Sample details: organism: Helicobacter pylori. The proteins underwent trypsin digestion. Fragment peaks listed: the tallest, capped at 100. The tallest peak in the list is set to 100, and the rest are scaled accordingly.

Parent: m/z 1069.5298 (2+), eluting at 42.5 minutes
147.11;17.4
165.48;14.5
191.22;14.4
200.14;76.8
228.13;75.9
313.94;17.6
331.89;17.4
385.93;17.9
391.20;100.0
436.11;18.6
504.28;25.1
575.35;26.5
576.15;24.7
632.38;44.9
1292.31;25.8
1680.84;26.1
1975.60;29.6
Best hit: NIYLMEDGDQVEVGPAFIK
Reliability: 0.90
PTMs: none
Formula: C96H148N22O31S
Precursor mass error: +2.3 ppm
Backbone bonds with an ion: 6 of 18
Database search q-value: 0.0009
Protein's organism: Helicobacter pylori
Assigned peaks: {"147.11": "y(1)", "200.14": "a(2)", "228.13": "b(2)", "391.20": "b(3)", "504.28": "b(4)", "575.35": "y(5)", "632.38": "y(6)"}